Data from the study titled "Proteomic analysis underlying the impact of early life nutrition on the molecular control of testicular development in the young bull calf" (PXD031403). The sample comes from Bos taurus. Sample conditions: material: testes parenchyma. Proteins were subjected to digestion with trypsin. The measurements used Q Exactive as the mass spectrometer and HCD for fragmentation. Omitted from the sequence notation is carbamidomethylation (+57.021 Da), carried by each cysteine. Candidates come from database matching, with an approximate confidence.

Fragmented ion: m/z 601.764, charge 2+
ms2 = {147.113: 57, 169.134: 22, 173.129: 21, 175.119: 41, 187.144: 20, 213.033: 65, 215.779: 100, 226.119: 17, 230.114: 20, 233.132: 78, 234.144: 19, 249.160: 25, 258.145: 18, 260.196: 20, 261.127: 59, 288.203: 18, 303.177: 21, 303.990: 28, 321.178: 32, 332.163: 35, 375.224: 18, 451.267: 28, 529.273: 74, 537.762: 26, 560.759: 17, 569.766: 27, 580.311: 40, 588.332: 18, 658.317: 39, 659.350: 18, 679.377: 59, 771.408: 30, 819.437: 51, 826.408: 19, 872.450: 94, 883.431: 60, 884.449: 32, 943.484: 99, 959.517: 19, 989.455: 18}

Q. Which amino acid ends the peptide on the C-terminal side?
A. Arginine, i.e. R.

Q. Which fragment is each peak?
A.
175.12,y1
288.20,y2
451.27,y3
580.31,y4
679.38,y5
826.41,y6
883.43,y7
819.44,y7-CH4SO
569.77,precursor-CH4SO++

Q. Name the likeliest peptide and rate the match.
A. DGM(ox)GM(ox)VEYLR (very strong)
Probably co-isolated: M(ox)LATLEPEQR, charge 2, m/z 602.31; its peaks: b2 261.13, y2 303.18, b3 332.16, y4 529.27, y5 658.32, y7 872.45, y8 943.48